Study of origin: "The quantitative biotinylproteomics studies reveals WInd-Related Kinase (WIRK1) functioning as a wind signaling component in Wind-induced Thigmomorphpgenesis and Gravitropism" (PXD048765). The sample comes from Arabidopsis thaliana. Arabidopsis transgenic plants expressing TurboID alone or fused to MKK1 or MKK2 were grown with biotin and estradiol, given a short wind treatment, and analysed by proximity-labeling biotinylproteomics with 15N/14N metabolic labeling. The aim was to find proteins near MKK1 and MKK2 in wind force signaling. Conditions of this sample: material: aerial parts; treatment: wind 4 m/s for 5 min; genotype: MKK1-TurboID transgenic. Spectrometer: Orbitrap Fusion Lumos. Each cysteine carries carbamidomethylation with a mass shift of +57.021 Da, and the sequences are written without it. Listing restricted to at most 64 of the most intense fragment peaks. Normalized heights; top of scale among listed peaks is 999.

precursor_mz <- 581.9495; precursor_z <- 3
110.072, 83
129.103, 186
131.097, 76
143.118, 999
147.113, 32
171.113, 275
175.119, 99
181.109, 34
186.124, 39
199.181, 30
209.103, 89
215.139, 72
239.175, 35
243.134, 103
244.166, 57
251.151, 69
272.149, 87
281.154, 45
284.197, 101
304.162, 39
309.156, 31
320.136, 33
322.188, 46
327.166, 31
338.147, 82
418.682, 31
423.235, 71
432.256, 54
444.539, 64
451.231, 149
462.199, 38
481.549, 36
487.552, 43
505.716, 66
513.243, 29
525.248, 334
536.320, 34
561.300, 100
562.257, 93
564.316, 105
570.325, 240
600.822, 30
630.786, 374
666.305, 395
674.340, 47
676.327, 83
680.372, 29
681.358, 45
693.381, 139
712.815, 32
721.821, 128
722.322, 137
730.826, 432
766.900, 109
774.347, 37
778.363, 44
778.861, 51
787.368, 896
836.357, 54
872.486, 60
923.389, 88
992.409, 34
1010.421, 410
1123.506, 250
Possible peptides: {"GILEAHLSSCDEKER": "99%"}
Modifications: only the fixed ones
Chemical formula: C71H118N22O27S
Precursor mass error: +0.5 ppm
Share of listed intensity explained: 80%
Observed mass: 1742.827 Da
Assigned peaks:
110.072 immonium H
143.118 a2
171.113 b2
175.119 y1
181.109 internal AH-CO
209.103 internal AH
215.139 internal LE-CO
243.134 internal LE
251.151 internal HL
272.149 y4-H2O++
281.154 y4++
284.197 b3
304.162 y2
320.136 internal EAH-H2O
322.188 internal AHL
338.147 internal EAH
418.682 y6++
432.256 y3
451.231 internal LEAH
462.199 y7++
487.552 y12+++
505.716 y8++
525.248 y13+++
561.300 y4
562.257 y9++
630.786 y10++
666.305 y11++
676.327 y5
721.821 y12-H2O++
722.322 y12-H2O++ isotope
730.826 y12++
778.363 y13-H2O++
778.861 y13-NH3++
787.368 y13++
836.357 y6
923.389 y7
992.409 y8-H2O
1010.421 y8
1123.506 y9